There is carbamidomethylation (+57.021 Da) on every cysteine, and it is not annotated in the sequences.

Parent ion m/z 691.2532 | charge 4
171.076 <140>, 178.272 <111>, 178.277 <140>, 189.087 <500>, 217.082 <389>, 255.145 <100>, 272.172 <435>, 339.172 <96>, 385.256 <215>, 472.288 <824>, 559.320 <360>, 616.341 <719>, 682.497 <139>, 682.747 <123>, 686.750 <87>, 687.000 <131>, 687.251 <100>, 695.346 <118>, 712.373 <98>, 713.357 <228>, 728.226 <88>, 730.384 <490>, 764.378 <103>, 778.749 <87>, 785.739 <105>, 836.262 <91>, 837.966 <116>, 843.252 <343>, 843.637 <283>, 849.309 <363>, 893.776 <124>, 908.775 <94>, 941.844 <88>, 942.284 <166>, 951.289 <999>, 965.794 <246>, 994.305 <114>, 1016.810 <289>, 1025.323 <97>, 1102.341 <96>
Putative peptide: SEGDEGQADEDEQQDDDMNGSSLPR plus a calcium ion in place of two protons (+37.947 Da), site not determined
Probability: 0.40
Precursor neutral mass: 2760.984 Da
Interpreted peaks:
189.087 a2
217.082 b2
255.145 y2-NH3
272.172 y2
385.256 y3
472.288 y4
559.320 y5
616.341 y6
686.750 precursor-H2O^4+
687.000 precursor-NH3^4+
687.251 precursor-NH3^4+ isotope
712.373 y7-H2O
713.357 y7-NH3
730.384 y7

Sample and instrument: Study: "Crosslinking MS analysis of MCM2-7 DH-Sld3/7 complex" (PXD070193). In terms of species, the sample is from Saccharomyces cerevisiae. BS3-crosslinked complex, glycerol gradient purified, acetone precipitated, reduced, alkylated, LysC/trypsin digested, C18 StageTip desalted, Superdex 30 SEC fractionated; nanoLC-MS/MS on Orbitrap Fusion Lumos. The sample: run type: fraction series; material: purified MCM2-7 double hexamer-Sld3/Sld7 protein complex; treatment: BS3 crosslinking; dose: 5 mM BS3; extract: tryptic peptides, size exclusion enriched crosslinked peptides; fraction: SEC fraction 8. enzyme=trypsin. Instrument = Orbitrap Fusion Lumos.